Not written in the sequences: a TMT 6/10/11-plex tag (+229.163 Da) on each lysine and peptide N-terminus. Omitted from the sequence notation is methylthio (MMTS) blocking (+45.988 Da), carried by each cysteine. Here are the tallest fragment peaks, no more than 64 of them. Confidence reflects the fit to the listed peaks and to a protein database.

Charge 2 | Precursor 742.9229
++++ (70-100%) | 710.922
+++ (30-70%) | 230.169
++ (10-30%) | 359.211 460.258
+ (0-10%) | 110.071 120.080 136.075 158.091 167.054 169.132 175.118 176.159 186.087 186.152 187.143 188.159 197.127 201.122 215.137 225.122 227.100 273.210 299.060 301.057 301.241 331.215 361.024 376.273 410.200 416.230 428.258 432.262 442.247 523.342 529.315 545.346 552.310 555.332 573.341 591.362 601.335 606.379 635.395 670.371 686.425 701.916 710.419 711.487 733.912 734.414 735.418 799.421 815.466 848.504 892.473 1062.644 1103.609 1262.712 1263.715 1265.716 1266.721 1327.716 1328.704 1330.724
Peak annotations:
376.273  y1 +K
523.342  y2 +F
670.371  y3 +M(ox)
799.421  y4 +E
359.211  b1 +E
460.258  b2 +T
573.341  b3 +L
686.425  b4 +L
815.466  b5 +E
606.379  y3-CH4SO
735.418  y4-CH4SO
848.504  y5-CH4SO
442.247  b2-H2O
555.332  b3-H2O
331.215  a1
432.262  a2
545.346  a3
710.922  p-CH4SO++
733.912  p-H2O++
734.414  p-NH3++
120.080  imm F
230.169  tag ion
Interpretation: ETLLEM(ox)FK
Estimated confidence: confident, 99%
Alternatives: -
Modified residues: oxidation on M6 | Chemical formula: C62[13C]8H115N11[15N]2O19S | Calculated mass: 1483.8362 Da | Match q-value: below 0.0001 | Neutral mass: 1483.831 Da

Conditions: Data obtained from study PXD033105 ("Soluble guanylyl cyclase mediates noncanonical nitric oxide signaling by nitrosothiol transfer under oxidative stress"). The study's record names Mus musculus and Rattus norvegicus. Peptides were produced with trypsin as the protease. Note that the instrument was Q Exactive HF.